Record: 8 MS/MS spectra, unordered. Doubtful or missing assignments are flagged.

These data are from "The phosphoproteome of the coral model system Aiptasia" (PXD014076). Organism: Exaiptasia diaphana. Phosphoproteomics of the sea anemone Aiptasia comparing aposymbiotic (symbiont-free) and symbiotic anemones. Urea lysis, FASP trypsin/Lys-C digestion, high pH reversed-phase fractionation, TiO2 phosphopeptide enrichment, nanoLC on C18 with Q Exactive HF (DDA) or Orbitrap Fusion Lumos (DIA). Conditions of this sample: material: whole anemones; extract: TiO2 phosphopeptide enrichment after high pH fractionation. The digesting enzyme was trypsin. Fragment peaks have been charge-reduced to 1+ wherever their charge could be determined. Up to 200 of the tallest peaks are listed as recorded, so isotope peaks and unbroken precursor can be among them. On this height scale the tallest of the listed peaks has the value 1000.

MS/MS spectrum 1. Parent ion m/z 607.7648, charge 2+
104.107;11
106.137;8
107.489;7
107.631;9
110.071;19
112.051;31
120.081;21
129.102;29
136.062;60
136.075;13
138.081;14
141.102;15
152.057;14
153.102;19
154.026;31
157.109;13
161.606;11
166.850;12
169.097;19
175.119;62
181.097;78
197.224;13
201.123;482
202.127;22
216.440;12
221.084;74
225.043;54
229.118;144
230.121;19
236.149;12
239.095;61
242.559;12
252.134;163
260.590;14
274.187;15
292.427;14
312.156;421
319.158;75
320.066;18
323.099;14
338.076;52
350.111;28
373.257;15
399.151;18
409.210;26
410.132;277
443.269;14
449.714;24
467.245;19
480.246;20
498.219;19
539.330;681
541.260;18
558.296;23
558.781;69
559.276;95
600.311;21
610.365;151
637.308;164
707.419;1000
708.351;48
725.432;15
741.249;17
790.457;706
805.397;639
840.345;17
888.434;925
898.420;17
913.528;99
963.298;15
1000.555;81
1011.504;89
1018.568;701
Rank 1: DIT[Phospho]PAPS[Phospho]VVR (high, 99%)
From protein: Sodium-coupled monocarboxylate transporter 1 (A0A913YHU4); Measured neutral mass: 1213.515 Da
Explained peaks:
175.12  y(1) +R
274.19  y(2) +V
373.26  y(3) +V
637.31  y(5) +PS[Phospho]
319.16  y(5)++
708.35  y(6) +A
805.40  y(7) +P
229.12  b(2) +DI
410.13  b(3) +T[Phospho]
157.11  y(1)-H2O
539.33  y(5)-H3PO4
610.37  y(6)-H3PO4
707.42  y(7)-H3PO4
888.43  y(8)-H3PO4
312.16  b(3)-H3PO4
409.21  b(4)-H3PO4
480.25  b(5)-H3PO4
201.12  a(2)
558.78  p-H3PO4++
141.10  internal PA-CO
169.10  internal PA
350.11  internal T[Phospho]PA
202.13  a(2) isotope
230.12  b(2) isotope
559.28  p-H3PO4++ isotope

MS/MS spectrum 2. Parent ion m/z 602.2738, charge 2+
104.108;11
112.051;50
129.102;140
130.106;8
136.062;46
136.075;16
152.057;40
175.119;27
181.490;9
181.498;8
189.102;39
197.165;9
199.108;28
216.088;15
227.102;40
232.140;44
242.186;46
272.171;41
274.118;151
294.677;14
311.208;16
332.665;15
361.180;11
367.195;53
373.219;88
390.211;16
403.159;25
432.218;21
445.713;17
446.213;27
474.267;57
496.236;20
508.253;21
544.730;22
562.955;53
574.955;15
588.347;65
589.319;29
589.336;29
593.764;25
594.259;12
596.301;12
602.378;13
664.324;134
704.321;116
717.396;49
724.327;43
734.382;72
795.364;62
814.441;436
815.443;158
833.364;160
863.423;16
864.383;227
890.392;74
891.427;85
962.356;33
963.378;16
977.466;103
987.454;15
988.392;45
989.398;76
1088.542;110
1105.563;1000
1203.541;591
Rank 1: KIS[Phospho]ASEFEGR (fairly high, 90%)
From protein: Phosphodiesterase (A0A913XJ90); Measured neutral mass: 1202.533 Da
Explained peaks:
175.12  y(1) +R
232.14  y(2) +G
361.18  y(3) +E
508.25  y(4) +F
724.33  y(6) +SE
795.36  y(7) +A
962.36  y(8) +S[Phospho]
242.19  b(2) +KI
864.38  y(8)-H3PO4
977.47  y(9)-H3PO4
311.21  b(3)-H3PO4
593.76  p-NH3++
1203.54  p
594.26  p-NH3++ isotope

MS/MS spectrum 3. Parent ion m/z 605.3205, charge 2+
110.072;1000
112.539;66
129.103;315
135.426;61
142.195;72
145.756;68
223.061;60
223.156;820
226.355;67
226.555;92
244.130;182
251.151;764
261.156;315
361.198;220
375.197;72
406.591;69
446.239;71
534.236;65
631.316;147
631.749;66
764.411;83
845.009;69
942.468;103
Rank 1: HLQSIANANNK (high, 99%)
From protein: Uncharacterized protein (A0A913XKM9); Measured neutral mass: 1208.626 Da
Explained peaks:
261.16  y(2) +NK
375.20  y(3) +N
446.24  y(4) +A
631.32  y(6) +AN
251.15  b(2) +HL
764.41  b(7)
129.10  y(1)-H2O
244.13  y(2)-NH3
942.47  y(9)-NH3
361.20  b(3)-H2O
223.16  a(2)
110.07  immonium H

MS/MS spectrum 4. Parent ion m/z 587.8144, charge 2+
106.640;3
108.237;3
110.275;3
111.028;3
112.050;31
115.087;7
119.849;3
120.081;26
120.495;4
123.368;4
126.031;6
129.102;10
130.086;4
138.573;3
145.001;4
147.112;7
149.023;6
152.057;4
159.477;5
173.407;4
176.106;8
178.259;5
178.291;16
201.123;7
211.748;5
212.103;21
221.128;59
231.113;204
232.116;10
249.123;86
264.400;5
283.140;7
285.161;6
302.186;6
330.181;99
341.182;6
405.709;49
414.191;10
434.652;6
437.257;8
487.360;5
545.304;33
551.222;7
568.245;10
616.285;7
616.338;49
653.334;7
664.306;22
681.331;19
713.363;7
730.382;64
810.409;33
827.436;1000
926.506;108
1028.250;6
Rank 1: FTVPNAGNNIK (high, 99%)
Measured neutral mass: 1173.614 Da
Explained peaks:
147.11  y(1) +K
545.30  y(5)
616.34  y(6) +A
730.38  y(7) +N
827.44  y(8) +P
926.51  y(9) +V
249.12  b(2) +FT
129.10  y(1)-H2O
130.09  y(1)-NH3
713.36  y(7)-NH3
810.41  y(8)-NH3
405.71  y(8)-NH3++
231.11  b(2)-H2O
330.18  b(3)-H2O
221.13  a(2)
201.12  internal TV
212.10  internal PN
283.14  internal PNA
568.25  internal PNAGNN
120.08  immonium F
232.12  b(2)-H2O isotope

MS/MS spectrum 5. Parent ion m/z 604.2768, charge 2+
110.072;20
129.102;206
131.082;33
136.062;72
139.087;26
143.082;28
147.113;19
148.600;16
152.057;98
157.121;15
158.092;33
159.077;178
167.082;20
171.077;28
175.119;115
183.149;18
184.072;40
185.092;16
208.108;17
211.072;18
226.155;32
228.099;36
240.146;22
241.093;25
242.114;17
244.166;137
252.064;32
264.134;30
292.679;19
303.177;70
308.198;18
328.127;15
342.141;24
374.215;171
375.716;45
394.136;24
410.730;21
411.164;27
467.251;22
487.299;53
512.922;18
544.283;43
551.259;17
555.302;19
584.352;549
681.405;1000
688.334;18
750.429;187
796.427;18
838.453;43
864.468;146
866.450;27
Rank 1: TGSNS[Phospho]PPIAQR (high, 99%)
From protein: peptidylprolyl isomerase (A0A913YA60); Measured neutral mass: 1206.539 Da
Explained peaks:
175.12  y(1) +R
303.18  y(2) +Q
374.22  y(3) +A
487.30  y(4) +I
584.35  y(5) +P
292.68  y(5)++
681.41  y(6) +P
159.08  b(2) +TG
158.09  y(1)-NH3
750.43  y(7)-H3PO4
375.72  y(7)-H3PO4++
864.47  y(8)-H3PO4
228.10  b(3)-H2O
342.14  b(4)-H2O
131.08  a(2)
308.20  internal PPI

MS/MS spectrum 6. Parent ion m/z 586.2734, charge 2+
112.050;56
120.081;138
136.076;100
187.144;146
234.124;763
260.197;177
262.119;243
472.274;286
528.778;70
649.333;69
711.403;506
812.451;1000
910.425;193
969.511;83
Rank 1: NFTGS[Phospho]LPDLK (fairly high, 90%)
From protein: Uncharacterized protein (A0A913WS98); Measured neutral mass: 1170.532 Da
Explained peaks:
260.20  y(2) +LK
472.27  y(4) +PD
910.43  y(8)
262.12  b(2) +NF
711.40  y(7)-H3PO4
812.45  y(8)-H3PO4
234.12  a(2)
120.08  immonium F

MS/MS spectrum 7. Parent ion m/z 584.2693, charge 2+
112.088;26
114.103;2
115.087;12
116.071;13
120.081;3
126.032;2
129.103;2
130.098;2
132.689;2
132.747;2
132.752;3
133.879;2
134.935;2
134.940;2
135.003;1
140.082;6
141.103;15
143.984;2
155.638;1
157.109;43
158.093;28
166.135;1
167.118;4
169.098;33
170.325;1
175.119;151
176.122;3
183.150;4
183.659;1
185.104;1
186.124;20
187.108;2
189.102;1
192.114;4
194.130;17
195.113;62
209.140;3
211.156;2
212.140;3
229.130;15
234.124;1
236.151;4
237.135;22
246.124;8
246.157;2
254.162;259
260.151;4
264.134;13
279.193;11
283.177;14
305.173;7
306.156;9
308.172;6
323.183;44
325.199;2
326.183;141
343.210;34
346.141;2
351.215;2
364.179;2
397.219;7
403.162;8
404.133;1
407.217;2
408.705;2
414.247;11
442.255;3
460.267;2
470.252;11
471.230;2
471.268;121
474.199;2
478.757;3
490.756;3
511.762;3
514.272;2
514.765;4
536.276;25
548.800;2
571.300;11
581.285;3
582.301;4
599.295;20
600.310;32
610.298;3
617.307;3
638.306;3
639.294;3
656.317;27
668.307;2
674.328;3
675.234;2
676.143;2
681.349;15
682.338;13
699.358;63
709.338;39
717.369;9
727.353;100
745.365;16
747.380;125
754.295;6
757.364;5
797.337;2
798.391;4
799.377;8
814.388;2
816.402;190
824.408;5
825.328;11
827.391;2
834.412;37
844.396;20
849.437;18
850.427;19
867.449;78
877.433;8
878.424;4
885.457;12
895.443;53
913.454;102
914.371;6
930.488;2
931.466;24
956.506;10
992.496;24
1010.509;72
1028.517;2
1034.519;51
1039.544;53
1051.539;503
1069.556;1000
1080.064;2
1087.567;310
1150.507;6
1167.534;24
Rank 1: RPS[Phospho]FEGAPAR (high, 99%)
From protein: Uncharacterized protein (A0A913YC05); Measured neutral mass: 1166.524 Da
Explained peaks:
175.12  y(1) +R
246.16  y(2) +A
343.21  y(3) +P
414.25  y(4) +A
471.27  y(5) +G
600.31  y(6) +E
747.38  y(7) +F
914.37  y(8) +S[Phospho]
254.16  b(2) +RP
754.30  b(6)
825.33  b(7) +A
157.11  y(1)-H2O
158.09  y(1)-NH3
229.13  y(2)-NH3
325.20  y(3)-H2O
326.18  y(3)-NH3
397.22  y(4)-NH3
582.30  y(6)-H2O
816.40  y(8)-H3PO4
408.71  y(8)-H3PO4++
913.45  y(9)-H3PO4
236.15  b(2)-H2O
237.14  b(2)-NH3
323.18  b(3)-H3PO4
404.13  b(3)-NH3
470.25  b(4)-H3PO4
599.30  b(5)-H3PO4
656.32  b(6)-H3PO4
727.35  b(7)-H3PO4
364.18  b(7)-H3PO4++
824.41  b(8)-H3PO4
895.44  b(9)-H3PO4
797.34  a(7)
1167.53  p
112.09  immonium R-NH3
120.08  immonium F
176.12  y(1) isotope

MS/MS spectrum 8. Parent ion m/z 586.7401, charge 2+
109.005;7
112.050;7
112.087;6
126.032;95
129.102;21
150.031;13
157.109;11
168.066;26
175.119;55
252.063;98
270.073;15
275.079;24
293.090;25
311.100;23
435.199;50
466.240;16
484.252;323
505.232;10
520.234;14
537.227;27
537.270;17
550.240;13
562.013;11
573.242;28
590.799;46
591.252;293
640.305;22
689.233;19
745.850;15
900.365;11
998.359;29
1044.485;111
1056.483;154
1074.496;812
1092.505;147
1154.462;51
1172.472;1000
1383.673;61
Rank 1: RYDSS[Phospho]PPDR (medium, 75%); alternatively RYDS[Phospho]SPPDR (very low, 15%)
The peaks do not settle the modification site.
From protein: Msx2-interacting protein (A0A913YPX2); Measured neutral mass: 1171.466 Da
Explained peaks for the leading candidate:
175.12  y(1) +R
484.25  y(4) +PPD
435.20  b(3) +RYD
689.23  b(5) +SS[Phospho]
998.36  b(8) +PPD
157.11  y(1)-H2O
466.24  y(4)-H2O
640.31  y(6)-H3PO4
591.25  b(5)-H3PO4
1172.47  p
112.09  immonium R-NH3